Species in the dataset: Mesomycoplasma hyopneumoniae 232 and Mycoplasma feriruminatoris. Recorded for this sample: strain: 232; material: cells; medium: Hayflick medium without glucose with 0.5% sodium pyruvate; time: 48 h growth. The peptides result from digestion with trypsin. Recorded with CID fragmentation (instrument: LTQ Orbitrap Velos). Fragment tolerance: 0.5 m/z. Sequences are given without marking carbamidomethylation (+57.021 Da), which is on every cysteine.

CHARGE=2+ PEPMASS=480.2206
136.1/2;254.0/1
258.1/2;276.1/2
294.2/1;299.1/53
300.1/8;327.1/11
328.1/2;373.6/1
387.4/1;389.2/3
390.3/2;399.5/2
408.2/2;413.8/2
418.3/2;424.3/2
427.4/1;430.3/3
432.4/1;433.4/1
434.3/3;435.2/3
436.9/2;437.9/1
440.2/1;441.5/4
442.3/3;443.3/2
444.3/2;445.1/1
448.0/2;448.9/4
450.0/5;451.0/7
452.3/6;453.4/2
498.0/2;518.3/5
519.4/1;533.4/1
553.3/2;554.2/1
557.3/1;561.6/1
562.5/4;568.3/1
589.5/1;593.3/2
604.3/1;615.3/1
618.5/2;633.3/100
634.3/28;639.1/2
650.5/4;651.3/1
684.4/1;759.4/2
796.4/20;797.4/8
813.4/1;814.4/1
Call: YYDEIEK
Probability correct: 0.70
Other candidates: YYDELEK (0.30)
The I/L forms fit the peaks equally well.
Precursor neutral mass: 958.427 Da
Peak labels, taking the likeliest candidate:
- y(3), 389.2
- y(4), 518.3
- y(5), 633.3
- y(6), 796.4
- b(2), 327.1
- a(2), 299.1
- y(4) M+1, 519.4
- y(5) M+1, 634.3
- y(6) M+1, 797.4